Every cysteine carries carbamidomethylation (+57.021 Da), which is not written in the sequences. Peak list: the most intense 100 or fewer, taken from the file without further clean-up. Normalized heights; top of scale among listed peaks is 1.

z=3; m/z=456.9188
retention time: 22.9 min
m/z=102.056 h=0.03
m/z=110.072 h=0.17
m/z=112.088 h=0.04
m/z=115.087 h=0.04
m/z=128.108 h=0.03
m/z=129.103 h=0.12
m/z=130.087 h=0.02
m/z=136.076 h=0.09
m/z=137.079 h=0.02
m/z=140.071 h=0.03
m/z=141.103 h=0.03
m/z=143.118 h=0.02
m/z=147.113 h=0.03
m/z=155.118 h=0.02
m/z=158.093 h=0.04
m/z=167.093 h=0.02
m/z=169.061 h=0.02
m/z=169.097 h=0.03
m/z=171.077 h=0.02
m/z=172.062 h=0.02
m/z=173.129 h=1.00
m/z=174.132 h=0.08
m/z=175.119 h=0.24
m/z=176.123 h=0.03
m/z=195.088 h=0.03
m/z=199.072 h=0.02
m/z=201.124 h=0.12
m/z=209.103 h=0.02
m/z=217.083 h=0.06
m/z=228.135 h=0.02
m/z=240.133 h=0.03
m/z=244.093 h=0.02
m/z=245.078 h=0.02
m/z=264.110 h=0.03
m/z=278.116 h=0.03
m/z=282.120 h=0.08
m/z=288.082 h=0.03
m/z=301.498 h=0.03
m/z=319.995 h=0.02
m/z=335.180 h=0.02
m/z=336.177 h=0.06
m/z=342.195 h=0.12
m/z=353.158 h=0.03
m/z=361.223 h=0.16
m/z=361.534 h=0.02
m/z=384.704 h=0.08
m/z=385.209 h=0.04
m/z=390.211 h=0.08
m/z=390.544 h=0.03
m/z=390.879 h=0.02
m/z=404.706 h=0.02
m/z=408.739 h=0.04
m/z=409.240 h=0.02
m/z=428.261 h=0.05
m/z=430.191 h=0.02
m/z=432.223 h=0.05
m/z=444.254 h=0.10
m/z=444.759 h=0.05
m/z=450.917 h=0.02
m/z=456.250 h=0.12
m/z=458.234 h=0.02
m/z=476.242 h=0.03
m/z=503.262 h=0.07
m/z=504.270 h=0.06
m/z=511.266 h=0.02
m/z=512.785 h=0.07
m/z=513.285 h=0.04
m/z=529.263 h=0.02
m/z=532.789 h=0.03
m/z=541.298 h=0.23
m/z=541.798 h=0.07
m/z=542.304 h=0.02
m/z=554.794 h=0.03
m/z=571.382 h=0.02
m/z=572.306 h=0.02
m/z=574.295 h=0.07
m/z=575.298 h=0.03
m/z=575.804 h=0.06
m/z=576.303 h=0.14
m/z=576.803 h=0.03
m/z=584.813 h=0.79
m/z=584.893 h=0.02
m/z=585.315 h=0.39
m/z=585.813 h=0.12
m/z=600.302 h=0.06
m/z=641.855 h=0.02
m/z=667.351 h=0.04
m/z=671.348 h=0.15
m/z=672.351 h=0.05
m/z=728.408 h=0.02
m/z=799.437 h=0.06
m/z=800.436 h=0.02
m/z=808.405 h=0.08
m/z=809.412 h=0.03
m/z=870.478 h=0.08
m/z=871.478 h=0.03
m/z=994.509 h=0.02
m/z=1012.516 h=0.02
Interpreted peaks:
| m/z | ion |
|---|---|
| 110.072 | imm. H |
| 112.088 | imm. R-NH3 |
| 158.093 | y(1)-NH3 |
| 167.093 | internal GH-CO |
| 173.129 | a(2) |
| 174.132 | a(2)+i |
| 175.119 | y(1) |
| 176.123 | y(1)+i |
| 195.088 | internal GH |
| 201.124 | b(2) |
| 209.103 | internal HA |
| 264.110 | internal SGH-H2O |
| 282.120 | internal SGH |
| 353.158 | internal SGHA |
| 361.223 | y(3) |
| 390.211 | y(11)^3 |
| 390.544 | y(11)^3+i |
| 390.879 | y(11)^3+2i |
| 408.739 | y(7)^2 |
| 409.240 | y(7)^2+i |
| 444.254 | y(8)^2 |
| 444.759 | y(8)^2+i |
| 450.917 | parent-H2O^3 |
| 458.234 | y(4)-H2O |
| 476.242 | y(4) |
| 512.785 | y(9)^2 |
| 513.285 | y(9)^2+i |
| 532.789 | y(10)-NH3^2 |
| 541.298 | y(10)^2 |
| 541.798 | y(10)^2+i |
| 542.304 | y(10)^2+2i |
| 575.804 | y(11)-H2O^2 |
| 576.303 | y(11)-NH3^2 |
| 576.803 | y(11)-NH3^2+i |
| 584.813 | y(11)^2 |
| 585.315 | y(11)^2+i |
| 585.813 | y(11)^2+2i |
| 728.408 | y(6)-NH3 |
| 799.437 | y(7)-NH3 |
| 800.436 | y(7)-NH3+i |
| 870.478 | y(8)-NH3 |
| 871.478 | y(8)-NH3+i |
Sequences that fit:
- SLSGHAALRDVSR, high
Precursor error: +5.6 ppm | Explained intensity: 67% | Backbone bonds with an ion: 8 of 12 | Order taken from the database: S1-L2, A7-R9, V11-S12
Likely also present: AKDDGIPPAAAADR [z=3] - b(4) 430.191, y(4) 432.223, y(5) 503.262, y(6) 574.295, b(6) 600.302, y(7) 671.348

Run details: organism=Streptomyces peucetius subsp. caesius. Enzyme: trypsin. Which instrument and fragmentation? Q Exactive HF and HCD.